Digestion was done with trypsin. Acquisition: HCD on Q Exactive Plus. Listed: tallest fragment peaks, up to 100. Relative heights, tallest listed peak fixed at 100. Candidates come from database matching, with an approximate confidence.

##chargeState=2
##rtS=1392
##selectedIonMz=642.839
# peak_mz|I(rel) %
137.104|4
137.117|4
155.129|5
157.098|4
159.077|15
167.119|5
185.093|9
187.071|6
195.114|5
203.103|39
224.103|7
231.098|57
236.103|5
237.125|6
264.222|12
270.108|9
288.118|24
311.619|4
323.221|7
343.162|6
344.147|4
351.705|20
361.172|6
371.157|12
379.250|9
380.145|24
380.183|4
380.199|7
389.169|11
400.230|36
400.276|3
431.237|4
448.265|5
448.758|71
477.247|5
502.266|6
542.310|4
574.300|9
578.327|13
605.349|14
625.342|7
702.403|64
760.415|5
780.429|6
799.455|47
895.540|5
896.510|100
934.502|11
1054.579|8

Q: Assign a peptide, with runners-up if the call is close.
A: TEGTPPPPGQPAK[Label:13C(6)15N(2)]
Confidence in the match: 99%
Runners-up: -

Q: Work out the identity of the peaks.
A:
137.117,y1-H2O
155.129,y1
159.077,internal GT
167.119,internal PP-CO
187.071,internal EG
195.114,internal PP
203.103,a2
231.098,b2
270.108,b3-H2O
288.118,b3
323.221,y3
351.705,y7²⁺
361.172,a4
371.157,b4-H2O
389.169,b4
400.230,y8²⁺
448.758,y9²⁺
477.247,internal PPPGQ
574.300,internal PPPPGQ
605.349,y6
702.403,y7
799.455,y8
896.510,y9
1054.579,y11

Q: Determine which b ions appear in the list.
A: b2, b3 and b4.

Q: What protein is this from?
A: Probable E3 ubiquitin-protein ligase HECTD4 (HECTD4, Q9Y4D8), residues 2077 to 2089.

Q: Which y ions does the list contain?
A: y1, y3, y6, y7, y8, y9 and y11.